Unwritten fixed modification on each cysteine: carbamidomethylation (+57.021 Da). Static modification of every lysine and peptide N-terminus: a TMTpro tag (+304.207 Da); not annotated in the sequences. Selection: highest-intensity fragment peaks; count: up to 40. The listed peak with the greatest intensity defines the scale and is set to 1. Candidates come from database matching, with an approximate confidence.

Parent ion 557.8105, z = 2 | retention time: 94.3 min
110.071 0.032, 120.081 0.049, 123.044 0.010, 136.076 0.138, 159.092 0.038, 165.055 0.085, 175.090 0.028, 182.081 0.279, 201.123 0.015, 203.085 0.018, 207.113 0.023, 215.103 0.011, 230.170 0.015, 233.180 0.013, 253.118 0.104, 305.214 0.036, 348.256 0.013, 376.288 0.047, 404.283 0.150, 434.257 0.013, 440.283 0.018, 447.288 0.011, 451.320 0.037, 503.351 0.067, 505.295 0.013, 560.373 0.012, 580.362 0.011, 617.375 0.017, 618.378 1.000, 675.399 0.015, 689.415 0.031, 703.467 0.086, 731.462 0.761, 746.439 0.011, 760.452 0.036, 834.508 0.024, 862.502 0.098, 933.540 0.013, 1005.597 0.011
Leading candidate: VVDLMAY - firm
Modified residues: only the fixed ones
Chemical formula: C45[13C]7H84N8[15N]2O14S
Calculated mass: 1113.6065 Da
Share of listed intensity explained: 84%
Specificity: one end was not made by the enzyme
Order not shown by the fragments: none
Fragment annotation:
110.071 0.032 unassigned, 120.081 0.049 unassigned, 123.044 0.010 unassigned, 136.076 0.138 imm Y, 159.092 0.038 unassigned, 165.055 0.085 unassigned, 175.090 0.028 MA-CO internal, 182.081 0.279 y1, 201.123 0.015 unassigned, 203.085 0.018 MA internal, 207.113 0.023 unassigned, 215.103 0.011 VD internal, 230.170 0.015 unassigned, 233.180 0.013 unassigned, 253.118 0.104 y2, 305.214 0.036 intact tag, 348.256 0.013 unassigned, 376.288 0.047 a1, 404.283 0.150 b1, 434.257 0.013 unassigned, 440.283 0.018 unassigned, 447.288 0.011 unassigned, 451.320 0.037 unassigned, 503.351 0.067 b2, 505.295 0.013 unassigned, 560.373 0.012 unassigned, 580.362 0.011 unassigned, 617.375 0.017 unassigned, 618.378 1.000 b3, 675.399 0.015 unassigned, 689.415 0.031 unassigned, 703.467 0.086 a4, 731.462 0.761 b4, 746.439 0.011 unassigned, 760.452 0.036 unassigned, 834.508 0.024 a5, 862.502 0.098 b5, 933.540 0.013 b6, 1005.597 0.011 unassigned

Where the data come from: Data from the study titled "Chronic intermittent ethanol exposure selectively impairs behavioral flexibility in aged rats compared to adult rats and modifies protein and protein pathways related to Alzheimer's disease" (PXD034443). organism=Rattus norvegicus. Proteins were proteolysed with trypsin. The data come from Q Exactive HF.